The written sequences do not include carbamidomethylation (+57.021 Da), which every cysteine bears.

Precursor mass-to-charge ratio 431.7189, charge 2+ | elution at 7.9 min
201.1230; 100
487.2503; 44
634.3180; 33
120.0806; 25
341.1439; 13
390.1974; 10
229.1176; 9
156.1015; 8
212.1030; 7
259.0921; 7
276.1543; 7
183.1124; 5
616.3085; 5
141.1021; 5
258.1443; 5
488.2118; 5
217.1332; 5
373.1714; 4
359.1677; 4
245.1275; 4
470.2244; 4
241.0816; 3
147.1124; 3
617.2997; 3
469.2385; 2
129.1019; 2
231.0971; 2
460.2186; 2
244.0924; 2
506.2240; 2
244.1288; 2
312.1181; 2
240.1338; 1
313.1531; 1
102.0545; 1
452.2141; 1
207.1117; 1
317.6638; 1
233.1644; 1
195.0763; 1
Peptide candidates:
- DIFPNEK (prob. 0.98)
PTMs: none; Molecular formula: C39H59N9O13; Error: +0.0 ppm; Measured neutral mass: 861.423 Da
Identified fragments:
201.1230; 100 [a2]
487.2503; 44 [y4]
634.3180; 33 [y5]
120.0806; 25 [Imm-F]
341.1439; 13 [PNE internal]
390.1974; 10 [y3]
229.1176; 9 [b2]
156.1015; 8 [?]
212.1030; 7 [PN internal]
259.0921; 7 [?]
276.1543; 7 [y2]
183.1124; 5 [?]
616.3085; 5 [y5-H2O]
141.1021; 5 [?]
258.1443; 5 [y2-H2O]
488.2118; 5 [FPNE internal]
217.1332; 5 [FP-CO internal]
373.1714; 4 [y3-NH3]
359.1677; 4 [FPN internal]
245.1275; 4 [FP internal]
470.2244; 4 [y4-NH3]
241.0816; 3 [?]
147.1124; 3 [y1]
617.2997; 3 [?]
469.2385; 2 [y4-H2O]
129.1019; 2 [y1-H2O]
231.0971; 2 [?]
460.2186; 2 [?]
244.0924; 2 [NE internal]
506.2240; 2 [?]
244.1288; 2 [y4 2+]
312.1181; 2 [?]
240.1338; 1 [?]
313.1531; 1 [?]
102.0545; 1 [Imm-E]
452.2141; 1 [?]
207.1117; 1 [?]
317.6638; 1 [y5 2+]
233.1644; 1 [?]
195.0763; 1 [?]

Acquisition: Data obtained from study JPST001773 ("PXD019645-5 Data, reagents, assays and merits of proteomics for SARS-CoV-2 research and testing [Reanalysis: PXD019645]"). Enzyme used for proteolysis: trypsin. Measurements were performed with Orbitrap Fusion Lumos as the instrument.